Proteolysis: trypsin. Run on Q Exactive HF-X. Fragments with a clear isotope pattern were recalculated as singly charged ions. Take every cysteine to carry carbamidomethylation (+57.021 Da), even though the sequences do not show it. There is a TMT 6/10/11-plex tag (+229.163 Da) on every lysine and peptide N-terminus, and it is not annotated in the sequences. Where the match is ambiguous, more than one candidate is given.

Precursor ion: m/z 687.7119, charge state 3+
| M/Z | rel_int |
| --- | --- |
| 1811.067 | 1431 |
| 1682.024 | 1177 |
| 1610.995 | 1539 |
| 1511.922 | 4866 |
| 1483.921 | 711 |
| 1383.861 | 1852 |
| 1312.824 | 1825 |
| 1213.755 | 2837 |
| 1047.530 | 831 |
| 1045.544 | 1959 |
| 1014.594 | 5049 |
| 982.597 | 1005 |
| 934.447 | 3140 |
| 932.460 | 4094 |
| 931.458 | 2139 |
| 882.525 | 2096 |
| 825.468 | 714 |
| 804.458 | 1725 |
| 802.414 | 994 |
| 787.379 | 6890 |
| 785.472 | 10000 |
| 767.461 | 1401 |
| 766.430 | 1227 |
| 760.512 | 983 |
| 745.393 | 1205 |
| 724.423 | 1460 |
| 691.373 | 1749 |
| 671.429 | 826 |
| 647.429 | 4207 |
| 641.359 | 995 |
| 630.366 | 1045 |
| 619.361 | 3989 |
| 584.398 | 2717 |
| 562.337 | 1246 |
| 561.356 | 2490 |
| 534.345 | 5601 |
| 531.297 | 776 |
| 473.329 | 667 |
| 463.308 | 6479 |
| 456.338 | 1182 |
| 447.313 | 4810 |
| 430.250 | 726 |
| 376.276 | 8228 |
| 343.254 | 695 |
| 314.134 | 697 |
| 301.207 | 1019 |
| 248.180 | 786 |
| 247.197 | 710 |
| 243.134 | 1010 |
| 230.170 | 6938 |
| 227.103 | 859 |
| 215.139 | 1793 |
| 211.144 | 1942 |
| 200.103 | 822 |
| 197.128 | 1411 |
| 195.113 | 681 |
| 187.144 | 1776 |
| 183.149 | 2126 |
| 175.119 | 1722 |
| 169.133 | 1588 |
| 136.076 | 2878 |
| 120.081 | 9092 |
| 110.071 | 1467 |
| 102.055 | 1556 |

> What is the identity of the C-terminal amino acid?
It is arginine (R).

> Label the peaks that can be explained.
175.12	y1
691.37	y7
804.46	y8
1014.59	y10
301.21	b1
430.25	b2
787.38	b5
934.45	b6
1047.53	b7
102.06	Imm-E
120.08	Imm-F
230.17	tag ion

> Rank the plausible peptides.
AEQNDFIPLLSTVTGAR
P(correct): 0.99

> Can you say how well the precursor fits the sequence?
From the calculated m/z, 687.7108, an error of +1.6 ppm follows.